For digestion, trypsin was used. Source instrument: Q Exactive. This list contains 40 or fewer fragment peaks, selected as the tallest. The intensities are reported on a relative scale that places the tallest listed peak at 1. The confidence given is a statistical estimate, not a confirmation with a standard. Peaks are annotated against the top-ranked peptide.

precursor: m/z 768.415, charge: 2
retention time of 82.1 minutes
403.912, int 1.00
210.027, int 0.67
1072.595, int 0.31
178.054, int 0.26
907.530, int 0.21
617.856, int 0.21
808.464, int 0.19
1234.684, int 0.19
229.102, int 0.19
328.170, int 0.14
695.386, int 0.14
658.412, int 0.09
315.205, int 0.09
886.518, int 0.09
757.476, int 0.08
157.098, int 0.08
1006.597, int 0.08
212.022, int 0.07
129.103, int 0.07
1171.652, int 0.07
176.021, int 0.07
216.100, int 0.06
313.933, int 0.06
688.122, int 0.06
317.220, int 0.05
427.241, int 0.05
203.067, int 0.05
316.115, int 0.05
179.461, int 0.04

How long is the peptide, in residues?
Residues: 15.

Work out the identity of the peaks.
315.205 = y3 +PAK | 695.386 = y7 | 808.464 = y8 +L | 907.530 = y9 +V | 1006.597 = y10 +V | 1234.684 = y12 +PM | 617.856 = y12^2+ | 203.067 = b2 +SD | 129.103 = y1-H2O | 328.170 = int(VPM)

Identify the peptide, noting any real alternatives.
SDVPMVVLATAHPAK, 0.99

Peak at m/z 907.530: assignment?
m/z 907.530 represents y9, namely the last 9 residues (VLATAHPAK), charge 1+.